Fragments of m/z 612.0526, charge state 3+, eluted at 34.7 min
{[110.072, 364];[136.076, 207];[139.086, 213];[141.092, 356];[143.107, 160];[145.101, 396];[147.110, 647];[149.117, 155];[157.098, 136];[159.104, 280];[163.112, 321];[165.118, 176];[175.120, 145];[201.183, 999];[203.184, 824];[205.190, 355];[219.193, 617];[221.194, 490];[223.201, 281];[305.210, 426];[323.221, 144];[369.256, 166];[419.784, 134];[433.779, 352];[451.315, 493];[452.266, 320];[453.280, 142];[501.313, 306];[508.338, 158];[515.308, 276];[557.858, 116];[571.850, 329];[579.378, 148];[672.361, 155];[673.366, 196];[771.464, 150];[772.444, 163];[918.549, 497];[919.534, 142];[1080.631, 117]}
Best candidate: [iTRAQ8plex]-K[iTRAQ8plex]EYLIAGK[iTRAQ8plex]
Probability: 0.99
Modifications: an iTRAQ 8-plex tag on the N-terminus, an iTRAQ 8-plex tag on K1 and an iTRAQ 8-plex tag on K8; Molecular formula: C64[13C]21H144N19[15N]3O21; Precursor error: -7.2 ppm; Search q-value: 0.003; Order not fixed by the main ion series: none
Assigned peaks: 451.315 = y1, 508.338 = y2, 579.378 = y3, 369.256 = b1^2, 433.779 = b2^2, 515.308 = b3^2, 571.850 = b4^2, 1080.631 = y7-NH3, 136.076 = Imm-Y, 305.210 = whole tag

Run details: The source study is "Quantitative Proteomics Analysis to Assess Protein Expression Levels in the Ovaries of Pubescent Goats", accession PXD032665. The sample was sourced from Capra hircus. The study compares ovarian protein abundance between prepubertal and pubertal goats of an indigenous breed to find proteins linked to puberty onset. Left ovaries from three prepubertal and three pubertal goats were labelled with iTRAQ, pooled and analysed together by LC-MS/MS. Sample details: strain: Anhui white goat; material: ovary; itraq mix: prepubertal and pubertal ovaries. The protein sample was treated with trypsin for digestion. Instrument of acquisition: Q Exactive HF.